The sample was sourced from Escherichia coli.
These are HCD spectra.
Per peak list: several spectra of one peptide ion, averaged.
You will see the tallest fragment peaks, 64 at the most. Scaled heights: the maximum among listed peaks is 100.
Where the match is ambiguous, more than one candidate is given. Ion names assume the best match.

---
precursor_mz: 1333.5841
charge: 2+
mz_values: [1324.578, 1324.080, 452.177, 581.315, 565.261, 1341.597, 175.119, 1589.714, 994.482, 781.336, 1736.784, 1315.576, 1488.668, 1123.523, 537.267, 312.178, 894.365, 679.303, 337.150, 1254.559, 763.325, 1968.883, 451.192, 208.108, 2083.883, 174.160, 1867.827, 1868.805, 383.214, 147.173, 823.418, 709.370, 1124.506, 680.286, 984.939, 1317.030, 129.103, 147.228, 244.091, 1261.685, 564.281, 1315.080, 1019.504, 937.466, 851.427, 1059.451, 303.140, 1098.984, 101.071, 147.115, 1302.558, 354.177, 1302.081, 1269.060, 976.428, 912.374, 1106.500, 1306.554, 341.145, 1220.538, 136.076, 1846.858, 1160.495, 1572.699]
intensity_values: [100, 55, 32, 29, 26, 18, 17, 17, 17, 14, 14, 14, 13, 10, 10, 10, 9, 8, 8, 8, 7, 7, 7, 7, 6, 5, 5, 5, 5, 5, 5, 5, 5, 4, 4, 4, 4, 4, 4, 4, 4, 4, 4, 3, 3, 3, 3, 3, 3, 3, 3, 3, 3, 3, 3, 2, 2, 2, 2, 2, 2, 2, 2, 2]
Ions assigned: y1 = 175.119 | y2 = 312.178 | y3 = 383.214 | y5 = 581.315 | y6 = 709.370 | y7 = 823.418 | y8 = 937.466 | y9 = 994.482 | y10 = 1123.523 | y11 = 1254.559 | y12 = 1341.597 | y13 = 1488.668 | y14 = 1589.714 | y15 = 1736.784 | y16 = 1867.827 | y17 = 1968.883 | y17++ = 984.939 | y18 = 2083.883 | y19++ = 1098.984 | y21++ = 1220.538 | y22++ = 1269.060 | y10-NH3 = 1106.500 | y14-NH3 = 1572.699 | y17-NH3++ = 976.428 | b3-H2O = 337.150 | b4-H2O = 452.177 | b5-H2O = 565.261 | b6-H2O = 680.286 | b7-H2O = 781.336 | b8-H2O = 912.374 | b9-H2O = 1059.451 | b10-H2O = 1160.495 | precursor-H2O++ = 1324.578 | QD internal = 244.091 | PQD internal = 341.145 | immonium Q = 101.071 | y16 isotope = 1868.805
Proposed peptides:
1. Q(deam)PQDIDTMFTFSMEGNNQPTAHR: high, 99%
Modified residues: deamidation on Q1
Source protein: NADH-quinone oxidoreductase subunit G (nuoG, P33602)
Location: 726-748
Order taken from the database: Q3-D4, P19-T20